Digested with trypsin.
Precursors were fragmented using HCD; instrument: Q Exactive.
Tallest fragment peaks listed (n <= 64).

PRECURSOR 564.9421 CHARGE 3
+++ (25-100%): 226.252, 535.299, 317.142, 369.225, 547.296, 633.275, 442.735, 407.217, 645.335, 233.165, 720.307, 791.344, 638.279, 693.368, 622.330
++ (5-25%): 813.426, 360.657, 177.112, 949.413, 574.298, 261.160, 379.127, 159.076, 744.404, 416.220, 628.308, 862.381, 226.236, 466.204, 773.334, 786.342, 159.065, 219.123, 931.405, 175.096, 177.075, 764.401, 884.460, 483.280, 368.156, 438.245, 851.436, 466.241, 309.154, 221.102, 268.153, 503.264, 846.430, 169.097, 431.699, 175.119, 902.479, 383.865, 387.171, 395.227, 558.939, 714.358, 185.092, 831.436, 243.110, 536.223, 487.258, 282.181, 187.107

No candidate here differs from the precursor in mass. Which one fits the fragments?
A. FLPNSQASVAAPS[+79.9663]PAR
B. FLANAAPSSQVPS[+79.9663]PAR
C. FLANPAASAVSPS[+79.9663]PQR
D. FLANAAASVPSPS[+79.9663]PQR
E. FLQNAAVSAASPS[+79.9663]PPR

FLQNAAVSAASPS[+79.9663]PPR, candidate E. Matches among the b and y ions: 2 for A, 2 for B, 2 for C, 2 for D and 18 for E.

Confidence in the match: 99%
Annotation:
- 159.08: internal-SA
- 169.10: internal-VS-H2O
- 175.12: y1+
- 185.09: internal-SP
- 187.11: internal-VS
- 233.17: a2+
- 243.11: internal-QN
- 261.16: b2+
- 268.15: y5-H3PO4++
- 317.14: y5++
- 360.66: y6++
- 369.23: y3+
- 387.17: y7-H2O++
- 431.70: y8++
- 438.25: y4-H3PO4+
- 466.20: y9-H2O++
- 503.26: b4+
- 535.30: y5-H3PO4+
- 536.22: y4+
- 558.94: p-H2O+++
- 574.30: b5+
- 622.33: y6-H3PO4+
- 628.31: b6-NH3+
- 633.28: y5+
- 645.34: b6+
- 693.37: y7-H3PO4+
- 720.31: y6+
- 744.40: b7+
- 764.40: y8-H3PO4+
- 773.33: y7-H2O+
- 791.34: y7+
- 813.43: b8-H2O+
- 831.44: b8+
- 851.44: y9-H3PO4+
- 862.38: y8+
- 884.46: b9-H2O+
- 902.48: b9+
- 931.41: y9-H2O+
- 949.41: y9+